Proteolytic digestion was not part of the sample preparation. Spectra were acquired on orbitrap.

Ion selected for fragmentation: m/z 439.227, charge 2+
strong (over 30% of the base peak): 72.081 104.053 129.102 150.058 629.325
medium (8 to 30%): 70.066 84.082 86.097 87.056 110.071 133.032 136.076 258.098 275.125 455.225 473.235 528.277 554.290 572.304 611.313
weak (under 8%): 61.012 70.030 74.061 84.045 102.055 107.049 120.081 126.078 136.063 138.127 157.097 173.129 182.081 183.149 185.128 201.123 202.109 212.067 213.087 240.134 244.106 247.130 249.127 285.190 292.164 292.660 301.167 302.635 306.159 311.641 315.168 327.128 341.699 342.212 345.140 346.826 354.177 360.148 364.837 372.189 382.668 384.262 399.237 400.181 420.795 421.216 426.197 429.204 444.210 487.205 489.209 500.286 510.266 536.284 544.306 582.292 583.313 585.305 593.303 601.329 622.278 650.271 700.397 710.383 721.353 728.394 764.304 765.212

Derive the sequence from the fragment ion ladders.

The precursor is at m/z 439.227, its charge is 2+, and its neutral mass is 876.439 Da.

y series (read from the C-terminus; start 19.018, water plus a proton):
y1 150.058: +131.040 = M
y2 249.127: +99.069 = V
y ion 721.353: +472.226 = a gap that this step does not resolve
Between the last y ion and the whole peptide (MH+): 156.09 = a gap that may be R, or G + V (this step gives no order)

Start at 1.007 (a proton) and follow the b series from the N-terminus:
b ion 157.097: +156.090 = a gap that may be R, or G + V (this step gives no order)
b ion 285.190: +128.093 = K
b ion 342.212: +57.022 = G
b ion 399.237: +57.025 = G
b ion 528.277: +129.040 = E
b ion 629.325: +101.048 = T
b ion 728.394: +99.069 = V
Gap between the last b ion and the whole peptide (MH+, less water): 131.04 = M

Partial sequence: [gap 156.090]KGGETVM.

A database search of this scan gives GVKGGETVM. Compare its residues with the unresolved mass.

The gap of 156.090 is GV, calculated 156.090.
The peptide's calculated mass is 876.438 Da.

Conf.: confident, 99%
Ion assignments:
72.08: Imm-V
74.06: Imm-T
84.05: Imm-E-H2O
84.08: Imm-K-NH3
102.06: Imm-E
104.05: Imm-M
129.10: a2
150.06: y1
157.10: b2
173.13: int. TV-CO
201.12: int. TV
249.13: y2
285.19: b3
306.16: b7-H2O^2
315.17: b7^2
342.21: b4
345.14: int. GGET
372.19: int. KGGE
399.24: b5
500.29: a6
510.27: b6-H2O
528.28: b6
601.33: a7
611.31: b7-H2O
629.33: b7
700.40: a8
710.38: b8-H2O
721.35: y7
728.39: b8